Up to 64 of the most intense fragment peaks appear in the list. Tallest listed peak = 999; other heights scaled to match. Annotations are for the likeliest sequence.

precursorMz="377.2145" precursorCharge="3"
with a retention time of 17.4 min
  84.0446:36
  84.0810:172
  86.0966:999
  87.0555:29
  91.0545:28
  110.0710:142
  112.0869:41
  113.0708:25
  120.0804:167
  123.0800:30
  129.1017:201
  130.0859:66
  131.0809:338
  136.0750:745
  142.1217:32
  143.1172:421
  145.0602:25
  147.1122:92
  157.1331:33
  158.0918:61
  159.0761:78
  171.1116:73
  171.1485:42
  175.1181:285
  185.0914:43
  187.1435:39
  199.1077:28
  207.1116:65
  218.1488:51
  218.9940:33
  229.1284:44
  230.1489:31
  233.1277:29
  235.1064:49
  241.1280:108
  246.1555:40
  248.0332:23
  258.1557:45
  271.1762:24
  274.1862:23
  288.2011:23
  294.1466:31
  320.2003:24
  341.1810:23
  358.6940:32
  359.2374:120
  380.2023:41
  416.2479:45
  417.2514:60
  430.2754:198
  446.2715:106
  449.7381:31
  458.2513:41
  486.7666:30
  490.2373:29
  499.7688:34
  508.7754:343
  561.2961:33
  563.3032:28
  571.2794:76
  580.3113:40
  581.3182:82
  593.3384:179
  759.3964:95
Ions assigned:
mz,ion
86.0966,Imm-L/I
112.0869,Imm-R-NH3
158.0918,y_1-NH3
175.1181,y_1
187.1435,a_2
271.1762,y_2-NH3
288.2011,y_2
359.2374,y_3
380.2023,y_7 2+
446.2715,y_4
449.7381,y_8-NH3 2+
458.2513,y_8 2+
499.7688,y_9-H2O 2+
508.7754,y_9 2+
561.2961,y_5
759.3964,y_7
Putative peptide: ITRPTDSAIR, probability 99%
Modified residues: none
Elemental formula: C47H84N16O16
Calculated mass: 1128.6251 Da
Explained intensity: 35%
Bonds covered: 8 of 9
Taxon: Nitrospira moscoviensis
Precursor neutral mass: 1128.622 Da
Order not shown by the fragments: P4-T5

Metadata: Taxonomy: Nitrospira moscoviensis. Experimental condition: run type: fraction series; strain: M-1; genome: NZ_CP011801.1; material: cells; medium: NOB mineral salts medium with nitrite; setting: membrane bioreactor, steady state; extract: soluble protein fraction, high pH reversed-phase fractionated; fraction: high pH fraction 3. Digestion was done with trypsin. Note that the instrument was Q Exactive.